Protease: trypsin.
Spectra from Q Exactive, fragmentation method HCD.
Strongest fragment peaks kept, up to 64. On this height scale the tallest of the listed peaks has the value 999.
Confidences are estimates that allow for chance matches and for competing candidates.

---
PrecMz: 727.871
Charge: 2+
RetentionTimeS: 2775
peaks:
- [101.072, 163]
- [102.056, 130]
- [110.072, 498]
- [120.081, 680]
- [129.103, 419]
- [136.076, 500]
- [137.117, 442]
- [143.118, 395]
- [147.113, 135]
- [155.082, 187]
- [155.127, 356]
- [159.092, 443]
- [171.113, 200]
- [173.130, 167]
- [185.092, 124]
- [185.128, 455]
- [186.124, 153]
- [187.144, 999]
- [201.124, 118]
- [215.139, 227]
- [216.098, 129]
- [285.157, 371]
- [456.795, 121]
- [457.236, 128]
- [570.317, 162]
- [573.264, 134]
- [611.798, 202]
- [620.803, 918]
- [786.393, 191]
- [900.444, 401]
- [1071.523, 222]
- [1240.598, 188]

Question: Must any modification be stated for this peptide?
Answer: Yes, it bears a heavy SILAC label on R13.

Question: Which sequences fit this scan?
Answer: TLPGWNTDISNAR(+10.01), 99%

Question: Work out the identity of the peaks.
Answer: 185.128 -> y1; 457.236 -> y4; 570.317 -> y5; 786.393 -> y7; 900.444 -> y8; 1240.598 -> y11; 620.803 -> y11 2+; 215.139 -> b2; 611.798 -> y11-H2O 2+; 187.144 -> a2; 155.082 -> int. PG; 173.130 -> int. IS-CO; 201.124 -> int. IS; 216.098 -> int. NT; 159.092 -> imm. W

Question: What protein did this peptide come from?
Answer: Adenylosuccinate synthetase isozyme 2 (ADSS2, P30520, Homo sapiens), residues 404 to 416.